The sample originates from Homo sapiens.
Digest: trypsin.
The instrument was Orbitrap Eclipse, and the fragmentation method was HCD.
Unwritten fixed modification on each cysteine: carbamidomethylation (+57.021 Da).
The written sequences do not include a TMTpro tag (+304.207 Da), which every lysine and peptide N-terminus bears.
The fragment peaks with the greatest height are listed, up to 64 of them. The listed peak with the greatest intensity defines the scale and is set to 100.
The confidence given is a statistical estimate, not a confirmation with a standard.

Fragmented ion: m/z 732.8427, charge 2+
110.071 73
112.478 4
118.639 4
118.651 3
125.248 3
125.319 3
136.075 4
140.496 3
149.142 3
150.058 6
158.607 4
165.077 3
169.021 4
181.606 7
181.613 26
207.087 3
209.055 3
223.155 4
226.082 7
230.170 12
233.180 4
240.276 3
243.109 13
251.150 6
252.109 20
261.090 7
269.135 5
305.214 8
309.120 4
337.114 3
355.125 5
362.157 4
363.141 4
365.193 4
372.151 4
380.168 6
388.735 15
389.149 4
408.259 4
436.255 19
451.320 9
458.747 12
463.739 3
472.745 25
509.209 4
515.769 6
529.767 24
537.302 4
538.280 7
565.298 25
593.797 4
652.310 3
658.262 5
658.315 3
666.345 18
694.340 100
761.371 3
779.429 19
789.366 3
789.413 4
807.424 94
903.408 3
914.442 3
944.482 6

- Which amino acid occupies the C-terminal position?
  Methionine [M].

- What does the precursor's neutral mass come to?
  The value is 1463.671 Da, the product of (m/z − 1.00728) and 2.

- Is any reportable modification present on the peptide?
  No, none to report.

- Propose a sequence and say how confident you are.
  * MEELHNQEM 99%

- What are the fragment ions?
  b3 (694.340); b4 (807.424); imm. H (110.071); b2 (565.298); b5 2+ (472.745); b6 2+ (529.767); int. HN (252.109); a4 (779.429); b1 (436.255); a3 (666.345); int. NQ (243.109); tag ion (305.214); y2-H2O (261.090); b5 (944.482); int. HNQ (380.168); int. LH (251.150); y1 (150.058); y5 (658.262); b4-H2O (789.413); a2 (537.302); int. HNQE (509.209); y3-H2O (389.149); a1 (408.259); int. LHN (365.193); int. LH-CO (223.155); b7 2+ (593.797); int. NQE (372.151); b5-H2O 2+ (463.739); b8 2+ (658.315)

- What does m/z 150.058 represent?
  Peak at m/z 150.058, assigned y1: the last residue (M), charge 1+.

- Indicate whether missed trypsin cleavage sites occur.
  There are none.